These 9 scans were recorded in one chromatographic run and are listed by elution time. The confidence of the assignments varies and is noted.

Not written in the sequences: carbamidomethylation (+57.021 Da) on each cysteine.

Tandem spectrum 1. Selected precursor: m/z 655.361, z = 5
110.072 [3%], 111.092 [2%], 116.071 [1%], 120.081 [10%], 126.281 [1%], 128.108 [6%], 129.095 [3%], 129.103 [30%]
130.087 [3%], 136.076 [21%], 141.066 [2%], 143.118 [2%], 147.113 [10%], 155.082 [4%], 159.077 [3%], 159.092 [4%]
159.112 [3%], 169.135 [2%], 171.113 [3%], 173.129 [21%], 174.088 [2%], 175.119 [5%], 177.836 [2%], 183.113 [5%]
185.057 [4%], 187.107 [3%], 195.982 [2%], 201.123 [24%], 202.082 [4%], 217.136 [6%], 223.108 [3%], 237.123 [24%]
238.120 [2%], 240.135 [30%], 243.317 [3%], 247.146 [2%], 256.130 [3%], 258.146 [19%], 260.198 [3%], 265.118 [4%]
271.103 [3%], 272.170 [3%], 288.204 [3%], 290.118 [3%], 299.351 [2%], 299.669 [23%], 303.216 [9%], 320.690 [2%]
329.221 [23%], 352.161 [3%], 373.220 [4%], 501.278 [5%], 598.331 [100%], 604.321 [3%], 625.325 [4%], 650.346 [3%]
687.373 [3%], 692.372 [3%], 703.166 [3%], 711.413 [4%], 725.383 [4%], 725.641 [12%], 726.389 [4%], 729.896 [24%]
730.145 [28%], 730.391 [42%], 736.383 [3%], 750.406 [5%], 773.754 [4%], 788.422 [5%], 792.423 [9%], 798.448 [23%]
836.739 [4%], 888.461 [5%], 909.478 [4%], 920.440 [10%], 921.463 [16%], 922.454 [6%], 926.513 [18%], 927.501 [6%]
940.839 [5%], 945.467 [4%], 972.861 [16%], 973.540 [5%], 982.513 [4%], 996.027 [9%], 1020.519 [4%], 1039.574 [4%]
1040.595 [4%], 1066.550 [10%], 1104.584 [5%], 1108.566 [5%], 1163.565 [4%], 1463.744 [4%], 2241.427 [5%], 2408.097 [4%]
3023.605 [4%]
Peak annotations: 120.081 imm F; 136.076 imm Y; 141.066 int TG-H2O; 155.082 int PG; 159.077 int TG; 173.129 a2+; 175.119 y1+; 183.113 b2-H2O+; 201.123 b2+; 238.120 int PGT-H2O; 240.135 b3-H2O+; 247.146 int FV; 256.130 int PGT; 258.146 b3+; 272.170 y2+; 299.669 y5++; 373.220 y3+; 501.278 y4+; 598.331 y5+; 711.413 y6+; 798.448 y7+; 909.478 y8-NH3+; 926.513 y8+; 972.861 y26+++
Sequences that fit:
1. VTGVPGTEFVQKLNDKAAKSYIQSLPQTPR - 90%
Chemical formula: C146H238N40O45
Explained intensity: 43%
Bonds covered: 11 of 29
Protein: Mitogen-activated protein kinase 13 (MAPK13, O15264)
Measured neutral mass: 3271.769 Da
Residues the ladder does not order: V1-T2, P5-I22

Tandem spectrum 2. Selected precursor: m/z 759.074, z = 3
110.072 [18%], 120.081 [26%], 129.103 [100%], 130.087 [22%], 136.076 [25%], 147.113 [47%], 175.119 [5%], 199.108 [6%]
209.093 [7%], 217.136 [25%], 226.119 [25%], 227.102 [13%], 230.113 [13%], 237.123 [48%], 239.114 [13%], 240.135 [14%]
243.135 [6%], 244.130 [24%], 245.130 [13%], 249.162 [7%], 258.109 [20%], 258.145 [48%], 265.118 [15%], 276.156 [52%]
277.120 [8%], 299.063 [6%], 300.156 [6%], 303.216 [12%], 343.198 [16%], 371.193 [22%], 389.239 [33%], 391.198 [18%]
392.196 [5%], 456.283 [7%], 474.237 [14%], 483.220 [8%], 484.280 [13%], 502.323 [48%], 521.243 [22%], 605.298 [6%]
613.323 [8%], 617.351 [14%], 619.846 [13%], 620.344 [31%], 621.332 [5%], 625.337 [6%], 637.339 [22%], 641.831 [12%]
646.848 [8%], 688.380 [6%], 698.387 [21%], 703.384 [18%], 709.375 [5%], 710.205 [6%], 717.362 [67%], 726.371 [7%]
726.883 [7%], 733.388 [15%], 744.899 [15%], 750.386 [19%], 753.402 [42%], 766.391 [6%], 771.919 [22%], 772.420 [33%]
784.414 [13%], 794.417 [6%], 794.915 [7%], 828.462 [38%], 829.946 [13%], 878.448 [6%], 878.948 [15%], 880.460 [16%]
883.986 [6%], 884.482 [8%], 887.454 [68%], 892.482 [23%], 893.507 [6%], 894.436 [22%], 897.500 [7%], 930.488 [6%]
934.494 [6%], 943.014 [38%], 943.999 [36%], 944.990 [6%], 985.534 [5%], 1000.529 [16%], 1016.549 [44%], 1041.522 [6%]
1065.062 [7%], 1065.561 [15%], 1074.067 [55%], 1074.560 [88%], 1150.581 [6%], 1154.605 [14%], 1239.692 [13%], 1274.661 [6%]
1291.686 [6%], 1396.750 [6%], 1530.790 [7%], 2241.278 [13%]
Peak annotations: 120.081 imm F; 129.103 y1-H2O+; 130.087 y1-NH3+; 147.113 y1+; 217.136 int FP-CO; 226.119 b2-H2O+; 227.102 b2-NH3+; 230.113 int TQ; 243.135 int LE; 244.130 b2+; 245.130 int FP; 258.109 int AAD; 258.145 y2-H2O+; 276.156 y2+; 300.156 int ADL; 343.198 int TQL; 371.193 int AADL; 389.239 y3+; 391.198 b3+; 474.237 b4-H2O+; 483.220 int PQAAD; 502.323 y4+; 617.351 y5+; 637.339 b11-H2O++; 688.380 y6+; 698.387 y13++; 733.388 b6+; 750.386 b13-NH3++; 753.402 precursor-NH3+++; 771.919 y14++; 772.420 y14++ isotope; 794.417 b14++; 794.915 b14++ isotope; 828.462 y15++; 829.946 b15++; 878.448 b16-H2O++; 878.948 b16-NH3++; 880.460 b7+; 883.986 y16-NH3++; 884.482 y16-NH3++ isotope; 887.454 b16++; 892.482 y16++; 934.494 y17-NH3++; 943.014 y17++; 943.999 b17++; 1000.529 b18++; 1016.549 y18++; 1065.062 b19++; 1065.561 y19-NH3++; 1074.067 y19++; 1074.560 y19++ isotope; 1274.661 b11-NH3+; 1291.686 b11+
Sequences that fit:
1. KDFTQLFPRASPQAADLLEK - 99%
Chemical formula: C103H163N27O31
Explained intensity: 69%
Bonds covered: 14 of 19
Protein: Mitogen-activated protein kinase 13 (MAPK13, O15264)
Measured neutral mass: 2274.200 Da
Residues the ladder does not order: P8-S11, P12-A14

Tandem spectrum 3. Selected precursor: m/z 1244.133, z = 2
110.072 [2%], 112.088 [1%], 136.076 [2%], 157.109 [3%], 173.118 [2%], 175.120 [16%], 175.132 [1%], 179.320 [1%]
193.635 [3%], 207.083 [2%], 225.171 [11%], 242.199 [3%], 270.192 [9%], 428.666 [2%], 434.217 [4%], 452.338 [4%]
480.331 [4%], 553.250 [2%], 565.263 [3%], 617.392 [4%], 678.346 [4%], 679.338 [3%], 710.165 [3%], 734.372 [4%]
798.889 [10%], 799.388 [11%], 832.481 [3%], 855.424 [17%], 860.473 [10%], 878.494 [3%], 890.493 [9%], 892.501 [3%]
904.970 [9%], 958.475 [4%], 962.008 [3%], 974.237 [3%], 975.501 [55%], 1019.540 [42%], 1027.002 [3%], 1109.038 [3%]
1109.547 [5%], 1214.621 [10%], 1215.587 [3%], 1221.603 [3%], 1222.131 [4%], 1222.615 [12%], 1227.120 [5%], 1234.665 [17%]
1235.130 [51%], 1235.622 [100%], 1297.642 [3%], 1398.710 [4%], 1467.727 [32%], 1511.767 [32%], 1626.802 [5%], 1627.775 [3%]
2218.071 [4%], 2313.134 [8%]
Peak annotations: 110.072 imm H; 112.088 imm R-NH3; 136.076 imm Y; 157.109 y1-H2O+; 175.120 y1+; 242.199 a2+; 270.192 b2+; 434.217 y3+; 452.338 a4+; 480.331 b4+; 565.263 y4+; 617.392 b5+; 678.346 y5+; 734.372 b12++; 798.889 b13++; 799.388 b13++ isotope; 832.481 a7+; 855.424 b14++; 860.473 b7+; 890.493 y7+; 904.970 b15++; 958.475 b8-NH3+; 975.501 b8+; 1019.540 y8+; 1109.038 y18++; 1109.547 y18++ isotope; 1235.130 precursor-NH3++; 1235.622 precursor-NH3++ isotope; 1297.642 y10+; 1467.727 b12+; 1511.767 y12+; 1626.802 y13+; 2313.134 y19-NH3+
Sequences that fit:
1. RIPIHNEDITYDELVLMMQR with an M+1 precursor - 90%
Chemical formula: C108H176N30O33S2
Explained intensity: 81%
Bonds covered: 13 of 19
Protein: Protein TFG (TFG, Q92734)
Measured neutral mass: 2486.251 Da (M+1 peak)
Residues the ladder does not order: R1-I2, P3-I4, N6-E7, I9-T10, Y11-D12, M18-Q19

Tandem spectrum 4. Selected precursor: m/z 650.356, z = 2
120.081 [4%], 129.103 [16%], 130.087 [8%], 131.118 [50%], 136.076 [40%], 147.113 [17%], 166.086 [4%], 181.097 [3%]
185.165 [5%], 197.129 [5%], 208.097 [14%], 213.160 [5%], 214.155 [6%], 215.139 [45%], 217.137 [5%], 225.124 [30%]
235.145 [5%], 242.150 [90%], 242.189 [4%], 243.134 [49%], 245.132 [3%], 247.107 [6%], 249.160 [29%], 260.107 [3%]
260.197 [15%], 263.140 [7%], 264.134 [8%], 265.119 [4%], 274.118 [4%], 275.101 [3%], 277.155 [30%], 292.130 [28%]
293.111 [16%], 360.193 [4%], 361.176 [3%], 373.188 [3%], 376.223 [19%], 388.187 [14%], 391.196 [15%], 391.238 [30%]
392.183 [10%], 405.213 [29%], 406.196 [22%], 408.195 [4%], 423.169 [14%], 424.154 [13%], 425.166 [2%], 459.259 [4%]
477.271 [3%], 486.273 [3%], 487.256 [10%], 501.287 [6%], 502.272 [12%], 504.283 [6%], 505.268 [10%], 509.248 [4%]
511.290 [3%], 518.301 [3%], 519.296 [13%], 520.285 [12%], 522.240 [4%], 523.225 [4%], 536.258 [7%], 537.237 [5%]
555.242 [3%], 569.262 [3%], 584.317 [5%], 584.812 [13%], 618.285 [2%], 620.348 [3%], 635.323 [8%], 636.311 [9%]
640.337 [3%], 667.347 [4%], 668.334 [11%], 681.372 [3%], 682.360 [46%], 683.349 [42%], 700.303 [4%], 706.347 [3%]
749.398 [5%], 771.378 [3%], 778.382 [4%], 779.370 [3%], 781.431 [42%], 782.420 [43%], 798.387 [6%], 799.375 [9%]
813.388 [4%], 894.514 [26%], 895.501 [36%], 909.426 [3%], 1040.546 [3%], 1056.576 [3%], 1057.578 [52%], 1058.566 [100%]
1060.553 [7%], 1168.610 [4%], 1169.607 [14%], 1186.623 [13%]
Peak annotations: 129.103 y1-H2O+; 130.087 y1-NH3+; 136.076 imm Y; 147.113 y1+; 214.155 a2+; 225.124 b2-NH3+; 242.150 b2+; 242.189 y2-H2O+; 260.197 y2+; 376.223 int YLV; 388.187 b3-NH3+; 391.238 y3+; 392.183 int VYQ[Deamidated]; 405.213 b3+; 424.154 int YQ[Deamidated]M; 502.272 y4-H2O+; 504.283 int QYLV; 505.268 int LVYQ[Deamidated]; 518.301 b4+; 520.285 y4+; 523.225 int VYQ[Deamidated]M; 537.237 int YQ[Deamidated]ML; 683.349 y5+; 782.420 y6+; 895.501 y7+; 1058.566 y8+; 1169.607 y9-NH3+; 1186.623 y9+
Sequences that fit:
1. IQYLVYQ[Deamidated]MLK - 50%
2. IQ[Deamidated]YLVYQMLK - 50%
These differ only in where the modification sits.
Protein: Mitogen-activated protein kinase 13 (MAPK13, O15264)
Measured neutral mass: 1298.697 Da

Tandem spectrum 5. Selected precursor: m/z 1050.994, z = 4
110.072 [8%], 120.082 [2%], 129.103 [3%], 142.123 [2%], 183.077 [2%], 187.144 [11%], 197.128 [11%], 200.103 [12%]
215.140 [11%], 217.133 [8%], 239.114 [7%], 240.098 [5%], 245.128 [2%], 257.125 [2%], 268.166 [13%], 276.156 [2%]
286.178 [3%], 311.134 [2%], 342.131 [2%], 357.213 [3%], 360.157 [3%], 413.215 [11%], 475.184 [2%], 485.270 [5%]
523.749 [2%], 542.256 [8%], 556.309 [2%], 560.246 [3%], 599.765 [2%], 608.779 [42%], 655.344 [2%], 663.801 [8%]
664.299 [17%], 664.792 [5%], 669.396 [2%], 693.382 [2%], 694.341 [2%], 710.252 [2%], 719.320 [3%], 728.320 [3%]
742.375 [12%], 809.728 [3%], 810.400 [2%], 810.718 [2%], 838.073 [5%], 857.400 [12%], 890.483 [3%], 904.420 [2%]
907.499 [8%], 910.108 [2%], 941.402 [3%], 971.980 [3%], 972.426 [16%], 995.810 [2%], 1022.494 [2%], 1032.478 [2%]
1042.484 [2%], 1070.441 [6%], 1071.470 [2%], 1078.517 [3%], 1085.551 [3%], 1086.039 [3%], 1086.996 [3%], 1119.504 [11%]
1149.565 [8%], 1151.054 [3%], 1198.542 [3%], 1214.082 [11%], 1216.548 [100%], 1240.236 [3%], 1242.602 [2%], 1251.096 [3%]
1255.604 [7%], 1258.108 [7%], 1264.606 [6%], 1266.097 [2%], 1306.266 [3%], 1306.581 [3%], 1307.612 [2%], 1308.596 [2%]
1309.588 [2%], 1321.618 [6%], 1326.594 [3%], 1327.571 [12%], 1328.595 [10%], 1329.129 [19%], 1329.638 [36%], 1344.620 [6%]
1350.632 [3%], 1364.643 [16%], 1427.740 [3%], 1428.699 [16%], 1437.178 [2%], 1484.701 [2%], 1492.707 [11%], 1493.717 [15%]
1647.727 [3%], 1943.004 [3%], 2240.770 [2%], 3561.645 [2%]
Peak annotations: 110.072 imm H; 120.082 imm F; 129.103 y1-H2O+; 187.144 a2+; 197.128 b2-H2O+; 200.103 int AQ; 215.140 b2+; 217.133 int PF-CO; 239.114 int TH; 245.128 int PF; 257.125 int QQ; 268.166 b3-H2O+; 276.156 y2+; 286.178 b3+; 342.131 int DPE; 357.213 b4+; 360.157 int PFD; 413.215 y3+; 475.184 int PFDD; 485.270 b5+; 542.256 y4+; 556.309 b6+; 560.246 y9++; 599.765 y10-H2O++; 608.779 y10++; 655.344 y5+; 663.801 y11-H2O++; 664.299 y11-NH3++; 669.396 b7+; 728.320 y12-NH3++; 742.375 y6+; 809.728 b21+++; 857.400 y7+; 890.483 b9-NH3+; 907.499 b9+; 910.108 b24+++; 971.980 b17++; 972.426 y8+; 1119.504 y9+; 1149.565 b20++; 1198.542 y10-H2O+; 1214.082 b21++; 1216.548 y10+; 1255.604 b22-H2O++; 1264.606 b22++; 1326.594 y11-H2O+; 1327.571 y11-NH3+; 1329.129 b23++; 1329.638 b23++ isotope; 1344.620 y11+; 1364.643 b24++; 1427.740 b13+; 1428.699 b25++; 1492.707 b26++; 1943.004 b17+
Sequences that fit:
1. LTAAQALTHPFFEPFRDPEEETEAQQPFDDSLEHEK with an M+1 precursor - 90%
Chemical formula: C187H271N47O64
Explained intensity: 78%
Bonds covered: 24 of 35
Protein: Mitogen-activated protein kinase 13 (MAPK13, O15264)
Measured neutral mass: 4199.947 Da (M+1 peak)
Residues the ladder does not order: L1-T2, T8-H9, P10-E13, P14-D17, P18-E20, E35-K36

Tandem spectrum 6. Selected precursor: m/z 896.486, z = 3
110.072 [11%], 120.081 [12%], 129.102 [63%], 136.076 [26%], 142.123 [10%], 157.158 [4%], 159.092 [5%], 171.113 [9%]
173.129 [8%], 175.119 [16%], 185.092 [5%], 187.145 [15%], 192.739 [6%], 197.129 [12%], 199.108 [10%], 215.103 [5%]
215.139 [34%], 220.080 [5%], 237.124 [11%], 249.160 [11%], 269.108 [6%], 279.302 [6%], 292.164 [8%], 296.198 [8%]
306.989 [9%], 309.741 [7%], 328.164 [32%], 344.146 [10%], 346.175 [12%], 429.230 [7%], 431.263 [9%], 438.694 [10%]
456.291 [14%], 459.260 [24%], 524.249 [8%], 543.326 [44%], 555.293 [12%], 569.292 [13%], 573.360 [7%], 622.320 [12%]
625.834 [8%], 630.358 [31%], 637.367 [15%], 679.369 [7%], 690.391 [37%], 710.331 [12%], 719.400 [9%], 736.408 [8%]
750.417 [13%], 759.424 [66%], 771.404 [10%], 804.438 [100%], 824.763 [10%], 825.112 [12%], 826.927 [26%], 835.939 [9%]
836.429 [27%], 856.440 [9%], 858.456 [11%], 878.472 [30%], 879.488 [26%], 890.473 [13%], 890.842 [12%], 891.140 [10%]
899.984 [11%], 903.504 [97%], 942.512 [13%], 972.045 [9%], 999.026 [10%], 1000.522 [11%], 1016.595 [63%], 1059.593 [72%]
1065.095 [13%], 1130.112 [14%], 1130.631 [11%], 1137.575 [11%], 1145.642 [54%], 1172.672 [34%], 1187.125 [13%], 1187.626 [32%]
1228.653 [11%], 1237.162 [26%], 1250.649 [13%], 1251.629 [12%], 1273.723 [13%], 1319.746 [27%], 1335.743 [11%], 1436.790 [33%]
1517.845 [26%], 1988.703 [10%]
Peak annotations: 110.072 imm H; 120.081 imm F; 136.076 imm Y; 159.092 imm W; 175.119 y1+; 185.092 int SP; 187.145 a2+; 197.129 b2-H2O+; 215.103 int VD; 215.139 b2+; 292.164 int YK; 296.198 b3-H2O+; 344.146 int VDE; 429.230 b4+; 456.291 y4+; 543.326 y5+; 569.292 b9++; 625.834 b10++; 637.367 y11++; 690.391 y6+; 771.404 b12++; 804.438 y7+; 826.927 b13-H2O++; 835.939 b13++; 858.456 y21+++; 890.473 precursor-NH3+++; 903.504 y8+; 972.045 y16++; 999.026 b16++; 1000.522 b8+; 1016.595 y9+; 1065.095 y17++; 1137.575 b9+; 1145.642 y10+; 1187.125 y19++; 1187.626 y19++ isotope; 1250.649 b10+; 1273.723 y11+; 1436.790 y12+
Sequences that fit:
1. LTVDEWKQHIYKEIVNFSPIAR with an M+1 precursor - 90%
Chemical formula: C125H192N32O34
Explained intensity: 50%
Bonds covered: 18 of 21
Protein: Mitogen-activated protein kinase 13 (MAPK13, O15264)
Measured neutral mass: 2686.436 Da (M+1 peak)
Residues the ladder does not order: K7-Q8, P19-A21

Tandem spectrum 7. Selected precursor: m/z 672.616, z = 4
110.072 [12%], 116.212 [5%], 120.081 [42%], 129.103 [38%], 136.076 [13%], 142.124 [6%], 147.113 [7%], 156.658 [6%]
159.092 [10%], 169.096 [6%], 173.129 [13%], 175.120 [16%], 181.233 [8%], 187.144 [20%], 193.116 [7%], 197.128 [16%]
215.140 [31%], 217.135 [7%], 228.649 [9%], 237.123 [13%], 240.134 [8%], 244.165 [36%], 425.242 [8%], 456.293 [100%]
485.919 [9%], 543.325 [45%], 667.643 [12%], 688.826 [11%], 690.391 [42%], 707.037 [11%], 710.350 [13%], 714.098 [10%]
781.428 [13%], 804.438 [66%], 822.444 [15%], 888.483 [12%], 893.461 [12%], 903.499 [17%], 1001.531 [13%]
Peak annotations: 110.072 imm H; 120.081 imm F; 136.076 imm Y; 159.092 imm W; 175.120 y1+; 187.144 a2+; 197.128 b2-H2O+; 215.140 b2+; 228.649 y4++; 425.242 y11+++; 456.293 y4+; 543.325 y5+; 690.391 y6+; 804.438 y7+; 903.499 y8+
Sequences that fit:
1. LTVDEWKQHIYKEIVNFSPIAR with an M+1 precursor - 90%
Chemical formula: C125H192N32O34
Explained intensity: 61%
Bonds covered: 8 of 21
Protein: Mitogen-activated protein kinase 13 (MAPK13, O15264)
Measured neutral mass: 2686.435 Da (M+1 peak)
Residues the ladder does not order: L1-T2, V3-Y11, K12-I14, P19-A21

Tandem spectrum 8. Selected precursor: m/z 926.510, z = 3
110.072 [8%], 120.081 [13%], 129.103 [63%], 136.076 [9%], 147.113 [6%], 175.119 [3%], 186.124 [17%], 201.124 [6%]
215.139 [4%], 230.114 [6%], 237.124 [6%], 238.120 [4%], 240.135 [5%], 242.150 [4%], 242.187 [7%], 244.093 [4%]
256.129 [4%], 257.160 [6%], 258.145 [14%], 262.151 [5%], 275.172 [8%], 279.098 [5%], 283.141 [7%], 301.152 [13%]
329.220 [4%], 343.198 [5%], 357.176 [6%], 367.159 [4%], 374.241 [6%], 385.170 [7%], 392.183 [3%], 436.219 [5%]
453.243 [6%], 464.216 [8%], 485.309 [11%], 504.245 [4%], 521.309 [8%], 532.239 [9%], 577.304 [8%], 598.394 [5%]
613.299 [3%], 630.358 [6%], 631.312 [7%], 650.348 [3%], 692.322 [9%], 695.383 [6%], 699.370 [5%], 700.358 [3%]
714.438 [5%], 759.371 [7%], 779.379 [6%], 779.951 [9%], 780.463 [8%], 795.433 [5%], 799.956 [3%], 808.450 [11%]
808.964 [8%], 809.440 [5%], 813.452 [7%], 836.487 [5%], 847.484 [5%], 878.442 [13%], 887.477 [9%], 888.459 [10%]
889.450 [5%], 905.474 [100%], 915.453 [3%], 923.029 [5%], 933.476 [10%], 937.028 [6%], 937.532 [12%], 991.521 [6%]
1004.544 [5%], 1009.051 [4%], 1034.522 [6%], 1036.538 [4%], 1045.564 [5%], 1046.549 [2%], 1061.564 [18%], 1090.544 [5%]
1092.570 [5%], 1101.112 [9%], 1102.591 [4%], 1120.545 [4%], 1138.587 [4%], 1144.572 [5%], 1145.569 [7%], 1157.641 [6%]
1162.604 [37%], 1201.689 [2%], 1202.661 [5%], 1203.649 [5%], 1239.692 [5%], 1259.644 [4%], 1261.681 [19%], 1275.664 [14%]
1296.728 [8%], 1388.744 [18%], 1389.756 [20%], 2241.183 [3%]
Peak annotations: 120.081 imm F; 129.103 y1-H2O+; 136.076 imm Y; 147.113 y1+; 186.124 b2+; 201.124 int VT; 215.139 int LT; 230.114 int TQ; 238.120 int PGT-H2O; 242.150 int QL; 242.187 int LK; 244.093 int DQ; 256.129 int PGT; 257.160 y2-H2O+; 258.145 y2-NH3+; 275.172 y2+; 279.098 int DY; 283.141 b3-H2O+; 301.152 b3+; 329.220 int KVT; 343.198 int QLT; 357.176 int LDQ; 374.241 y3+; 385.170 int PGTE; 392.183 int DYL; 436.219 a4+; 453.243 y8++; 464.216 b4+; 504.245 int EFVQ; 521.309 y4+; 532.239 int PGTEF; 577.304 b5+; 631.312 int PGTEFV; 650.348 y5+; 692.322 b6+; 695.383 y13++; 799.956 b14-NH3++; 808.450 b14++; 888.459 y8-NH3+; 905.474 y8+; 915.453 b8-H2O+; 923.029 y17++; 933.476 b8+; 937.028 b17++; 937.532 b17++ isotope; 1004.544 y9+; 1034.522 b9+; 1061.564 y10+; 1101.112 y20++; 1144.572 b10-H2O+; 1157.641 y21++; 1162.604 y11+; 1202.661 b22++; 1261.681 y12+; 1275.664 b11+; 1388.744 b12+; 1389.756 y13+
Sequences that fit:
1. GKDYLDQLTQILKVTGVPGTEFVQK - 99%
Chemical formula: C126H205N31O39
Explained intensity: 72%
Bonds covered: 19 of 24
Protein: Mitogen-activated protein kinase 13 (MAPK13, O15264)
Measured neutral mass: 2776.508 Da
Residues the ladder does not order: G1-K2, Q7-L8, Q10-I11, P18-T20

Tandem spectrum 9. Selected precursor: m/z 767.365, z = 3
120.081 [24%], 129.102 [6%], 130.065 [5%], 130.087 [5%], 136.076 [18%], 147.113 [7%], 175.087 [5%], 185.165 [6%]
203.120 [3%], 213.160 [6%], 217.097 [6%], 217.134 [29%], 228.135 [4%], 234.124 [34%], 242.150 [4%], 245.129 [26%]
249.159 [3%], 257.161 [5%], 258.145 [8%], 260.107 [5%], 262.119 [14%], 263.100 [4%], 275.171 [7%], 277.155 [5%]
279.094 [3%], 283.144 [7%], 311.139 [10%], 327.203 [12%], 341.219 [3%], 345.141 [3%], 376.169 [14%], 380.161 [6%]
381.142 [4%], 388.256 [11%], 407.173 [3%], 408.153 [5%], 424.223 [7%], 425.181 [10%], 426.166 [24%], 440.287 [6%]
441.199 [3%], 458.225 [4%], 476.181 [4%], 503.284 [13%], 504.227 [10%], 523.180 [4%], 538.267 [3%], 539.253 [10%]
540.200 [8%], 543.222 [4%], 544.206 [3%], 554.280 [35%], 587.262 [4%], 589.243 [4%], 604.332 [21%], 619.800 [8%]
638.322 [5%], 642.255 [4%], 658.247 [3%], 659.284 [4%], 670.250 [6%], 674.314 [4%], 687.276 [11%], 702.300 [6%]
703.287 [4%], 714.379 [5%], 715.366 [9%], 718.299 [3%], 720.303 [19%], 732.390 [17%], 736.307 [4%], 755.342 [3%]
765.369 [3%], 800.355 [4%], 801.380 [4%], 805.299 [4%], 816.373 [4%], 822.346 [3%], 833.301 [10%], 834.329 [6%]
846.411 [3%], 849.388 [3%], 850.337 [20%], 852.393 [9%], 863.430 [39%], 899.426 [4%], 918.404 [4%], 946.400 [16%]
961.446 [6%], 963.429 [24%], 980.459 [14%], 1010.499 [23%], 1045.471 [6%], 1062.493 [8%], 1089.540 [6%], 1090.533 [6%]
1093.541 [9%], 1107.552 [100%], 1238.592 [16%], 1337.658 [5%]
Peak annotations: 120.081 imm F; 129.102 y1-H2O+; 130.087 y1-NH3+; 136.076 imm Y; 147.113 y1+; 185.165 int LV-CO; 213.160 int LV; 217.134 int PF-CO; 234.124 a2+; 242.150 int LQ; 245.129 int PF; 249.159 int YL-CO; 257.161 y2-H2O+; 258.145 y2-NH3+; 260.107 int MQ; 262.119 b2+; 275.171 y2+; 277.155 int YL; 283.144 int FY-CO; 311.139 int FY; 345.141 int QTD; 376.169 int MPF; 388.256 y3+; 407.173 b3-H2O+; 408.153 b3-NH3+; 424.223 int FYL; 425.181 b3+; 426.166 int FYD; 458.225 int QTDL; 476.181 int MQTD; 503.284 y4+; 504.227 int PFMQ; 523.180 b4-NH3+; 539.253 int DFYL; 554.280 y9++; 604.332 y5+; 619.800 y10++; 659.284 a5+; 670.250 b5-NH3+; 687.276 b5+; 714.379 y6-H2O+; 715.366 y6-NH3+; 720.303 int PFMQTD; 732.390 y6+; 822.346 a6+; 846.411 y7-NH3+; 850.337 b6+; 863.430 y7+; 946.400 b7-NH3+; 963.429 b7+; 1010.499 y8+; 1045.471 b8-NH3+; 1062.493 b8+; 1089.540 y9-H2O+; 1090.533 y9-NH3+; 1107.552 y9+; 1238.592 y10+; 1337.658 y11+
Sequences that fit:
1. NFYDFYLVMPFMQTDLQK - 99%
Chemical formula: C109H154N22O29S2
Explained intensity: 78%
Bonds covered: 15 of 17
Protein: Mitogen-activated protein kinase 13 (MAPK13, O15264)
Measured neutral mass: 2299.073 Da
Residues the ladder does not order: N1-F2, D4-F5

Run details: The sample was prepared from Homo sapiens. Enzyme: trypsin. The experiment used HCD for fragmentation.